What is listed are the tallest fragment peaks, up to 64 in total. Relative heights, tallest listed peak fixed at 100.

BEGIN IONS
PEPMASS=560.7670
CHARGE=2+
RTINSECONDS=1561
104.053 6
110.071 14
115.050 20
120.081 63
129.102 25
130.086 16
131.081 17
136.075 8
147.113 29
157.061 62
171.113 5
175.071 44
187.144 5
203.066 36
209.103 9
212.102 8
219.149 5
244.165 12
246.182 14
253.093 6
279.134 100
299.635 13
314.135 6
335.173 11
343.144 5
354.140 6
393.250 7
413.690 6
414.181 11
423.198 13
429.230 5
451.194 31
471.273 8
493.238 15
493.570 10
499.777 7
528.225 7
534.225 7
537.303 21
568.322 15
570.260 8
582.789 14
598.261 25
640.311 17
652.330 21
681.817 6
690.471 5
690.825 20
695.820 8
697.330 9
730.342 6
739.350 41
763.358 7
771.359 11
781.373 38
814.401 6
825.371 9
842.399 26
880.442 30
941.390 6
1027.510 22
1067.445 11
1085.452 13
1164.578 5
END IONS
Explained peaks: 279.134: y2+, 842.399: b7+, 640.311: b5+, 771.359: b6+, 825.371: b7-NH3+, 136.075: imm. Y, 814.401: a7+, 104.053: imm. M, 429.230: b3+
Leading candidate: KWNPNMAPY 95%
PTMs: none | Bonds covered: 4 of 8 | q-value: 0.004 | Protein: Small ribosomal subunit protein uS2 (rpsB, F0RC28) | Residues: 23-31 | Species: Cellulophaga lytica | Residues the ladder does not order: K1-N3, P4-N5, P8-Y9

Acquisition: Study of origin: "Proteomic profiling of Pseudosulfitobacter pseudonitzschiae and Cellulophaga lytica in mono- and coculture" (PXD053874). Species listed for the study: Cellulophaga lytica and Pseudosulfitobacter pseudonitzschiae. The sample was digested using trypsin. The instrument in this experiment was Orbitrap Exploris 480; ions were fragmented by HCD.